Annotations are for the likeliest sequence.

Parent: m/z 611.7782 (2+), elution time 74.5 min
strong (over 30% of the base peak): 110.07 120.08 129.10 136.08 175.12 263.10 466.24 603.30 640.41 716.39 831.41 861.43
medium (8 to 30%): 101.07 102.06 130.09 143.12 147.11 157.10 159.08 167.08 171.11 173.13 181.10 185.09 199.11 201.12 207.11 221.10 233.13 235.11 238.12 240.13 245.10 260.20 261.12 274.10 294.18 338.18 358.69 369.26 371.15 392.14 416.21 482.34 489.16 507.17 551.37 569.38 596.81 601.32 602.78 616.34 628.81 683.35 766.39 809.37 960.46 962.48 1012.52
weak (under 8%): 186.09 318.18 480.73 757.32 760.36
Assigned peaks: 175.12 y1, 338.18 y2, 466.24 y3, 603.30 y4, 716.39 y5, 358.69 y5²⁺, 831.41 y6, 416.21 y6²⁺, 960.46 y7, 480.73 y7²⁺, 263.10 b2, 392.14 b3, 507.17 b4, 489.16 b4-H2O, 235.11 a2, 602.78 precursor-H2O²⁺, 101.07 Imm-Q, 102.06 Imm-E, 110.07 Imm-H, 120.08 Imm-F, 136.08 Imm-Y
Top hit: (+27.99)-SFEDIHQYR, favoured, 80% or S(+27.99)FEDIHQYR, outside chance, 10%
Positional isomers that this scan does not fully resolve.
Precursor neutral mass: 1221.542 Da

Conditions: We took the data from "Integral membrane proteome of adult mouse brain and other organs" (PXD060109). The sample is from Mus musculus. Label-free quantitative proteomics of integral membrane fractions from brain and other organs of adult wild-type mice, used to compare the abundance of calcium transport systems (PMCA, NCX, SERCA) across tissues. There is one run per tissue. Recorded for this sample: genotype: wild type; material: forebrain; extract: integral membrane fraction (carbonate-extracted); time: adult. Protease: trypsin.